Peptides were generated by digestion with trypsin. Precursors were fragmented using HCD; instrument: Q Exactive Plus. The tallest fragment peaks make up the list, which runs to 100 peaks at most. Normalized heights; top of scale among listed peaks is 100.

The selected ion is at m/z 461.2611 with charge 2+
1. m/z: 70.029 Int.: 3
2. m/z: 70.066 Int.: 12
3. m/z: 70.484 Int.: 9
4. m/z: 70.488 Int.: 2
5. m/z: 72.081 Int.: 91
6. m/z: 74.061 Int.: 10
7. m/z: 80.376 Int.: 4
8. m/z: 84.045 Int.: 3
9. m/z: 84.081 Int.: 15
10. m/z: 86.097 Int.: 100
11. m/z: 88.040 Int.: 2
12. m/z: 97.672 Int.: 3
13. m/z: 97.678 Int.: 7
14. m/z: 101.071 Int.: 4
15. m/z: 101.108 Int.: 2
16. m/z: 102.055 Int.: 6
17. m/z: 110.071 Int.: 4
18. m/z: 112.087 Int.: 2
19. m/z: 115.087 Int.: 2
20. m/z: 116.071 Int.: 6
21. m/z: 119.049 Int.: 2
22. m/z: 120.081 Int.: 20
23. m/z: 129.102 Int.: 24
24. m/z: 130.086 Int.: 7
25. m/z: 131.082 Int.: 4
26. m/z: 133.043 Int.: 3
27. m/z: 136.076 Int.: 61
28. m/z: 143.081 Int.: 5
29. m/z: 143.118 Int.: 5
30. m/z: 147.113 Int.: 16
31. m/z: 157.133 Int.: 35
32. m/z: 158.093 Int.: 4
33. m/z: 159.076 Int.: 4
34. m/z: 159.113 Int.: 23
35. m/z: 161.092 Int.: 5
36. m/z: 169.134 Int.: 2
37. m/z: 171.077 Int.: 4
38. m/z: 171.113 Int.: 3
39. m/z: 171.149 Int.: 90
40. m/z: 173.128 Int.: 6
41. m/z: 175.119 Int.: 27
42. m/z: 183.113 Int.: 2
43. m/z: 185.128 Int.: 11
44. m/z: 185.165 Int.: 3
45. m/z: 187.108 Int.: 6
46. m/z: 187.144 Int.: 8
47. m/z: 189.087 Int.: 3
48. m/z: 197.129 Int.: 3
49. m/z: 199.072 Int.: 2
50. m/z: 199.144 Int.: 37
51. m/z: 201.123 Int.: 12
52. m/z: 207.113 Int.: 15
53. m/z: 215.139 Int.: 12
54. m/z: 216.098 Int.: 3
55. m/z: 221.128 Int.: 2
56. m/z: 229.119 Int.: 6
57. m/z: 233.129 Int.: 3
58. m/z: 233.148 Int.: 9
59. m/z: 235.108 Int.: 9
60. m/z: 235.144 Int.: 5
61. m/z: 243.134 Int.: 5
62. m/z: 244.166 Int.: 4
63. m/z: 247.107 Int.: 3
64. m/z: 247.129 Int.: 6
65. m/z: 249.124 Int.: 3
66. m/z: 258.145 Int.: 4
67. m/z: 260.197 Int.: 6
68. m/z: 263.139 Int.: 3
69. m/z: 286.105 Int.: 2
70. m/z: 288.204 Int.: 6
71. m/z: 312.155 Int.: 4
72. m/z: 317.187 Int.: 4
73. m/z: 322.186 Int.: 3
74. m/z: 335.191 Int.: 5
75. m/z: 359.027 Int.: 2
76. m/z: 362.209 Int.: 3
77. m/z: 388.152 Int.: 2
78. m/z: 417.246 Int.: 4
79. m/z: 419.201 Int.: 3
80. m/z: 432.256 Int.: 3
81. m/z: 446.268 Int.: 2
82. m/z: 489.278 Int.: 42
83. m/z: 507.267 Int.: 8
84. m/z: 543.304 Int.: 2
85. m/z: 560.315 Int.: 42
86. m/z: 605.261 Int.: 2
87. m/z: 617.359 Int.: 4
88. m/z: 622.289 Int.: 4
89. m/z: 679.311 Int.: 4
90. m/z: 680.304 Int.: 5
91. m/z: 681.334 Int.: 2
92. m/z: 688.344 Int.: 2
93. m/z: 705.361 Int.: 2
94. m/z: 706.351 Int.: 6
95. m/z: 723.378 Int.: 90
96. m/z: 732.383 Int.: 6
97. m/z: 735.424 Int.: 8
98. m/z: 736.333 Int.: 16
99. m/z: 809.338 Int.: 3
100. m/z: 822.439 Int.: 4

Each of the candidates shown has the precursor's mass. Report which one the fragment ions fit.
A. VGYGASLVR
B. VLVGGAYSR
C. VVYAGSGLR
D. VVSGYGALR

VVYAGSGLR, option C. Matched b and y ion counts: 2 for A, 2 for B, 9 for C and 5 for D.

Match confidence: 99%
Annotated peaks: imm. V = 72.081, imm. L/I = 86.097, imm. R-NH3 = 112.087, imm. Y = 136.076, internal-GL-CO = 143.118, y1-NH3 = 158.093, internal-GL = 171.113, a2 = 171.149, y1 = 175.119, b2 = 199.144, internal-YA-CO = 207.113, internal-AGS = 216.098, internal-YA = 235.108, internal-VY-CO = 235.144, internal-SGL = 258.145, internal-VY = 263.139, y2 = 288.204, b3 = 362.209, y4 = 432.256, y5 = 489.278, y6 = 560.315, y7-H2O = 705.361, y7-NH3 = 706.351, y7 = 723.378, y8 = 822.439